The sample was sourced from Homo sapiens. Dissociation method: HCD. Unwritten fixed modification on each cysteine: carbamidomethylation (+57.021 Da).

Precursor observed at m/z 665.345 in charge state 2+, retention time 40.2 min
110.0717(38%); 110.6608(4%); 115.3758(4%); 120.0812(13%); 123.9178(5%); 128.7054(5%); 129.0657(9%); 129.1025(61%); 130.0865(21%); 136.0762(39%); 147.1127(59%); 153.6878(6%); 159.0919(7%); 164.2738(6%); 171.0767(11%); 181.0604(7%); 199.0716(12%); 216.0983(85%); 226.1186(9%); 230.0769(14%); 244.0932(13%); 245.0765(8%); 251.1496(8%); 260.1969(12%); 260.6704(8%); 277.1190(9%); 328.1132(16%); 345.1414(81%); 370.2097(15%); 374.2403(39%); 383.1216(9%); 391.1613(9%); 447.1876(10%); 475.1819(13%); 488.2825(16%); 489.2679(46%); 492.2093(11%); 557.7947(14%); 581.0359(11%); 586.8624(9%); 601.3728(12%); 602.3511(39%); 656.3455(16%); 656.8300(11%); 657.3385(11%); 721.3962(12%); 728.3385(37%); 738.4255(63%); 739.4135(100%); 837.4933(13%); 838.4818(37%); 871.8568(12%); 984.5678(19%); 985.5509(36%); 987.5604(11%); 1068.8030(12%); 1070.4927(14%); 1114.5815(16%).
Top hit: TNEFVHIN(+0.98)NLK
Estimated probability: 95%
Next best: TNEFVHINN(+0.98)LK (prob. 5%)
The doubt is over which residue is modified.
PTMs: deamidation on N8; Molecular formula: C59H92N16O19; Share of listed intensity explained: 72%; Organism: Homo sapiens; Order not shown by the fragments: T1-N2
Assignments (first sequence): imm. H = 110.0717, imm. F = 120.0812, y1-H2O = 129.1025, y1-NH3 = 130.0865, y1 = 147.1127, b2-NH3 = 199.0716, b2 = 216.0983, int N(+0.98)N = 230.0769, int NE = 244.0932, int HI = 251.1496, y2 = 260.1969, int EF = 277.1190, b3-NH3 = 328.1132, b3 = 345.1414, y6²⁺ = 370.2097, y3 = 374.2403, int NEF = 391.1613, b4-NH3 = 475.1819, y4 = 489.2679, b4 = 492.2093, y9²⁺ = 557.7947, y5 = 602.3511, parent-H2O²⁺ = 656.3455, parent-NH3²⁺ = 656.8300, b6 = 728.3385, y6 = 739.4135, y7 = 838.4818, y8 = 985.5509, b9 = 1070.4927, y9 = 1114.5815